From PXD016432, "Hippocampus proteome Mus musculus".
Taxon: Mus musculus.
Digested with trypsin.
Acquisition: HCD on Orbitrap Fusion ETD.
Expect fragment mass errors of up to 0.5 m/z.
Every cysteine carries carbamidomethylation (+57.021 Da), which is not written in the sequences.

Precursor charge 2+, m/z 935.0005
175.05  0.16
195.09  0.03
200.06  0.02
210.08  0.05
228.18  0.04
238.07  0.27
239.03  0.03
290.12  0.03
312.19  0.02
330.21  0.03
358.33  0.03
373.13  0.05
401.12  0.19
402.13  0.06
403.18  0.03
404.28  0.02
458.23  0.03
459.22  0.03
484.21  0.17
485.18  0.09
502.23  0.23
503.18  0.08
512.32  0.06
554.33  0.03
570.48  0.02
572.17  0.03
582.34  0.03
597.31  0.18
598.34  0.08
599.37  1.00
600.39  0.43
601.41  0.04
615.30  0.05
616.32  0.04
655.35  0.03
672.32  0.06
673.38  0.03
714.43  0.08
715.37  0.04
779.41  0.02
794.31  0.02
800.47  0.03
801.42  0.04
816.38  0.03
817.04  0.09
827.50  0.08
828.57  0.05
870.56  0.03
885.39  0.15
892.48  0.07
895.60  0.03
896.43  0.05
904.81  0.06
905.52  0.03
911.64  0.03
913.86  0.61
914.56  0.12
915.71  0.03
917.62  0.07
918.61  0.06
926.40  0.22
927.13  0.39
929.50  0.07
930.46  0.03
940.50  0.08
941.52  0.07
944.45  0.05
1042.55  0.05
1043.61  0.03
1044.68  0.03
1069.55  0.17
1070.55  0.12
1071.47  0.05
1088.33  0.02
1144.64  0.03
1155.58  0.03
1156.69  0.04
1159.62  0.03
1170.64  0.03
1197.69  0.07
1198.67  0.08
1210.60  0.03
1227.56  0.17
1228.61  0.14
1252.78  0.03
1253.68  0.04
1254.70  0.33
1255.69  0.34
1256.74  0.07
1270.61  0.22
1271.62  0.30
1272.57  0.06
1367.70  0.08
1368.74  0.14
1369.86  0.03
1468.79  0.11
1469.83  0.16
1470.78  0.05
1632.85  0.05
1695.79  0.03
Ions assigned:
ion	m/z
y(1)	175.05
y(2)	290.12
y(3)	403.18
y(5)	599.37
y(6)	714.43
y(7)	827.50
y(8)	940.50
y(9)	1069.55
y(10)	1197.69
y(11)	1254.70
y(13)	1468.79
y(14)++	816.38
y(15)++	885.39
b(2)	238.07
b(3)	401.12
b(5)	615.30
b(6)	672.32
b(7)	800.47
b(8)	929.50
b(9)	1042.55
b(10)	1155.58
b(11)	1270.61
y(5)-NH3	582.34
b(5)-H2O	597.31
b(11)-NH3	1253.68
a(2)	210.08
a(3)	373.13
y(4)-H2O or b(4)-H2O	484.21
y(4) or b(4)	502.23
b(12) or y(12)	1367.70
b(3) M+1	402.13
b(5)-H2O M+1	598.34
y(5) M+1	600.39
b(6) M+1	673.38
y(6) M+1	715.37
y(7) M+1	828.57
b(8) M+1	930.46
b(9) M+1	1043.61
y(9) M+1	1070.55
Peptide call: (+43.01)-GHYTIGKEIIDPVLDR
Confidence in the match: probable, 85%
Modifications: carbamylation on the N-terminus; Explained intensity: 51%; Backbone bonds with an ion: 13 of 15; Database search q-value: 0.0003; Neutral mass: 1867.986 Da